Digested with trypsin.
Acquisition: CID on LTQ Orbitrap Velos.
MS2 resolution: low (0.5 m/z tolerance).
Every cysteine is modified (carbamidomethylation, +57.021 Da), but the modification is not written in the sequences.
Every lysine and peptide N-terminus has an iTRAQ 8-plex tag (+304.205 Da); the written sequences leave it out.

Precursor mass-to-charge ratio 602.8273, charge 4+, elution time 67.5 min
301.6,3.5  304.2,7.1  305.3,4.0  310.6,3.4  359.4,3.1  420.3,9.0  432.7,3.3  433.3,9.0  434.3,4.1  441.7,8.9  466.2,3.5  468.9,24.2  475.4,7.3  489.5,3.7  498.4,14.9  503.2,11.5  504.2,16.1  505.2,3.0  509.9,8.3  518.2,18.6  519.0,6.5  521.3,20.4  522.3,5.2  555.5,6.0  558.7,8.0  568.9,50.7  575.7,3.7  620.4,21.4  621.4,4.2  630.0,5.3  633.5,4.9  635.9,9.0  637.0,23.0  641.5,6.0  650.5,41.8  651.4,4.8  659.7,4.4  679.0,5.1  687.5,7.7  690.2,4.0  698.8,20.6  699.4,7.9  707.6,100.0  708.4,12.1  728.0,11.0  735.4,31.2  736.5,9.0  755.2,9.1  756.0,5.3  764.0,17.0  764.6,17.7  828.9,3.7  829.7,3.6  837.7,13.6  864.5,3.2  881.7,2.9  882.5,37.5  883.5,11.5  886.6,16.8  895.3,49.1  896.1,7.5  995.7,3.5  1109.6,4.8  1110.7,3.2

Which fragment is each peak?
y2 at 304.2, b1 at 420.3, y3 at 433.3, b5²⁺ at 441.7, y5²⁺ at 468.9, b6²⁺ at 498.4, b2-H2O at 503.2, y4 at 504.2, y4+i at 505.2, b2 at 521.3, b2+i at 522.3, b7²⁺ at 555.5, y7²⁺ at 568.9, b3 at 620.4, b3+i at 621.4, b8²⁺ at 637.0, y8²⁺ at 650.5, b9²⁺ at 687.5, y9²⁺ at 707.6, b10-H2O²⁺ at 728.0, b4 at 735.4, b4+i at 736.5, y10-H2O²⁺ at 755.2, y10²⁺ at 764.0, y11²⁺ at 837.7, b5-H2O at 864.5, b5 at 882.5, b5+i at 883.5, y12²⁺ at 895.3, b7 at 1109.6, b7+i at 1110.7

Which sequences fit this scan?
1. DTVDFLNYTVKAEER (99%)

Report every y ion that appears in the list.
y2, y3, y4, y5, y7, y8, y9, y10, y11 and y12.

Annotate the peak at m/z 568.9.
m/z 568.9 is y7²⁺: the last 7 residues (TVKAEER), charge 2+.

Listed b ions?
b1, b2, b3, b4, b5, b6, b7, b8 and b9.